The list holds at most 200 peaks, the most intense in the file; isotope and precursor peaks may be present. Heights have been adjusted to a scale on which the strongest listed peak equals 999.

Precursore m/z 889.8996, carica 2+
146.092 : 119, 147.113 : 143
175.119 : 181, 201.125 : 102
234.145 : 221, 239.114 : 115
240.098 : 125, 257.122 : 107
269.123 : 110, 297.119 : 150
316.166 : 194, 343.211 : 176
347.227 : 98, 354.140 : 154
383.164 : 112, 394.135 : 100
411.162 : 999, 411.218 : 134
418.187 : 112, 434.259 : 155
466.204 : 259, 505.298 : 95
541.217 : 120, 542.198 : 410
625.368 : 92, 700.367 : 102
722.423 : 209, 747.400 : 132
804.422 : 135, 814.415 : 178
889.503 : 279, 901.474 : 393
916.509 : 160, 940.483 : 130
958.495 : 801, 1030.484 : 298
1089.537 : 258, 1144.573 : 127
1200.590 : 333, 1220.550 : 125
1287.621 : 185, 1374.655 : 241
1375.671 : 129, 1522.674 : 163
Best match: QQGGGMMMGPGGGGAASLSK
Estimated confidence: 0.99
Monoisotopic mass: 1777.7910 Da
Backbone bonds with an ion: 11 of 19
Protein match: AT-rich interactive domain-containing protein 1B (ARID1B, Q8NFD5)
Residues: 456-475
Species: Homo sapiens
Neutral mass: 1777.785 Da
Order not fixed by the main ion series: G3-M7, G12-A15
Fragment matches: 411.162 [b5-NH3] | 958.495 [y12] | 542.198 [b6-NH3] | 901.474 [y11] | 1089.537 [y13] | 234.145 [y2] | 1522.674 [y18] | 434.259 [y4] | 354.140 [b4-NH3] | 297.119 [b3-NH3] | 147.113 [y1] | 804.422 [y10] | 747.400 [y9] | 940.483 [y12-H2O] | 240.098 [b2-NH3] | 541.217 [b6-H2O] | 239.114 [b2-H2O] | 269.123 [internal-GPGG] | 257.122 [b2] | 201.125 [internal-SL] | 347.227 [y3] | 505.298 [y5]

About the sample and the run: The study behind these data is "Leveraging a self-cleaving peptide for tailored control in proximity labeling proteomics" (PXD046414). Sample: Homo sapiens. Conditions of this sample: material: cells; extract: streptavidin pull-down of biotinylated proteins. Proteins were proteolysed with trypsin. Recorded on Q Exactive HF. These are deconvoluted peaks, so an ion of higher charge, the precursor included, can appear at its 1+ m/z.